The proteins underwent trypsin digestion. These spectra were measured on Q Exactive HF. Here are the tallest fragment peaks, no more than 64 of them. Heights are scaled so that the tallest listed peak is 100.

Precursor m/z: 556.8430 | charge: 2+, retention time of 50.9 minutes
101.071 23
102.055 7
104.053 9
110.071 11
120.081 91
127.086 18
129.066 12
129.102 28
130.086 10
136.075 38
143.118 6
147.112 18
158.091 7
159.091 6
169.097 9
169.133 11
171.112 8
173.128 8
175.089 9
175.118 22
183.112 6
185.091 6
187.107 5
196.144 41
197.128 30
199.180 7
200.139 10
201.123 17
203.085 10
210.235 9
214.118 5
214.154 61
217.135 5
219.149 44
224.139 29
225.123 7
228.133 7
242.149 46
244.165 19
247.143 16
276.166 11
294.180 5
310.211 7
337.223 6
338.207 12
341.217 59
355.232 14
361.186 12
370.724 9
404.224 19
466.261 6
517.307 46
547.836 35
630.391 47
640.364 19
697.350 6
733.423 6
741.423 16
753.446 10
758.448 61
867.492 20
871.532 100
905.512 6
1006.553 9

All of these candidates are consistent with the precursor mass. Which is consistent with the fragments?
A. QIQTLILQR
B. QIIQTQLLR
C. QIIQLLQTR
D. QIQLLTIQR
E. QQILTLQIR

Option C. Matched b and y ions stand at 3 for A, 6 for B, 9 for C, 5 for D and 2 for E.

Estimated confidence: 99%
Interpreted peaks:
871.53  y7
758.45  y6
214.15  a2
630.39  y5
517.31  y4
242.15  b2
547.84  precursor-H2O^2
224.14  b2-H2O
101.07  a1
175.12  y1
404.22  y3
741.42  y6-NH3
355.23  b3
338.21  b3-NH3
276.17  y2
370.72  y6-H2O^2
158.09  y1-NH3
225.12  b2-NH3
337.22  b3-H2O
466.26  b4-NH3